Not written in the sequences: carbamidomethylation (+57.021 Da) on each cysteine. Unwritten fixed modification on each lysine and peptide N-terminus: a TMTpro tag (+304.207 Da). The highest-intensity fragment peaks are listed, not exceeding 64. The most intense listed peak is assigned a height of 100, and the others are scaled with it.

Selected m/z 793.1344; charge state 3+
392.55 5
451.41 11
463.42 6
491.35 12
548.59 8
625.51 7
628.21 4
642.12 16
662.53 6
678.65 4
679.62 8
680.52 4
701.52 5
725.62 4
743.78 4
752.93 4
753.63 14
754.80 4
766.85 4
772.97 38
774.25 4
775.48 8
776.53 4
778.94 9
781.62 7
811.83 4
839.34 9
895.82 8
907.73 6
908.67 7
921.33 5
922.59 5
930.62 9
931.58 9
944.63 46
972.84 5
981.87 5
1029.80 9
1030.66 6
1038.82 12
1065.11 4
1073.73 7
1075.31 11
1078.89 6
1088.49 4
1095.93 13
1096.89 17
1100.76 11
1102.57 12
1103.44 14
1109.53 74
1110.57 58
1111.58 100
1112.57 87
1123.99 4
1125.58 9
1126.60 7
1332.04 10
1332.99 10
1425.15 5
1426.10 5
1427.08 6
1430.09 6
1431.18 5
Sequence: GEPLTAGVPRPPSLLATLQR
Assignment confidence: firm, 98%
Also possible: none in contention
PTMs: only the fixed ones
Formula: C100[13C]7H182N28[15N]2O30
Calculated mass: 2376.3814 Da
Share of listed intensity explained: 13%
Cleavages seen: 6 of 19
From protein: Disco-interacting protein 2 homolog A (DIP2A, Q14689)
Species: Homo sapiens
Marked peaks:
451.41,y8 2+
463.42,a2
491.35,b2
548.59,y10 2+
642.12,b10 2+
839.34,y16 2+ or b14 2+
930.62,b7
1029.80,b8
1030.66,b8 isotope
1095.93,y10
1102.57,b19 2+

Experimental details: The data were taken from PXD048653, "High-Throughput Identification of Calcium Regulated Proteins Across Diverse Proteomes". Sample from Homo sapiens. Digestion protease: trypsin. Which instrument and fragmentation? Orbitrap Eclipse and CID. Fragment tolerance: 0.5 m/z.